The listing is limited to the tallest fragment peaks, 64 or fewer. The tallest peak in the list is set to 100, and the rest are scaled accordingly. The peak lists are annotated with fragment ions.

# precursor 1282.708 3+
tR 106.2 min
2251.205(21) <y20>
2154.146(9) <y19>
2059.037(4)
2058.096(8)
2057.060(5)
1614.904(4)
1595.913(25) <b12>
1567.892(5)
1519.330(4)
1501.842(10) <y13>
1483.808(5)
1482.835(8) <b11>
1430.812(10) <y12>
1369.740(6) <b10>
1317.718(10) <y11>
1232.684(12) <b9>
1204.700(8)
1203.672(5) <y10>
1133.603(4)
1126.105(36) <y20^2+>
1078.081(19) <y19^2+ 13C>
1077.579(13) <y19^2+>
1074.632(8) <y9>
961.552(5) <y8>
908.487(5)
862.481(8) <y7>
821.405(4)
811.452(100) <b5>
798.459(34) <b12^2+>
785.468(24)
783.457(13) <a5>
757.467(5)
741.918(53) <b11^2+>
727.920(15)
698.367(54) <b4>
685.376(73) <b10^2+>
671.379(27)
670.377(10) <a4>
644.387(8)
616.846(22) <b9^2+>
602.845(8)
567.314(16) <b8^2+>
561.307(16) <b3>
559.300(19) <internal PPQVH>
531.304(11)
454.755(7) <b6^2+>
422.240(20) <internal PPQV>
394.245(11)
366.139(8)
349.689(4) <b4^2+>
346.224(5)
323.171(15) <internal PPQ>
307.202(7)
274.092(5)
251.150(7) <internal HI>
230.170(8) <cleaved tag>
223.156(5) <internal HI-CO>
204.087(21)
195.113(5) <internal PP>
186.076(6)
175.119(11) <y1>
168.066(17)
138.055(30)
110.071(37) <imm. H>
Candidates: {"[TMT6plex]-TTEHIPPQVHLLPPPSEELALNELVTLTC[Carbamidomethyl]LVR": "99%"}
Elemental formula: C170[13C]4H286N43[15N]O51S
Monoisotopic mass: 3845.0964 Da
Matched intensity: 73%
Bonds covered: 18 of 31
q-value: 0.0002
Precursor neutral mass: 3845.102 Da

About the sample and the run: Taxon: Canis lupus. Proteolysis: trypsin. MS/MS acquired on Q Exactive.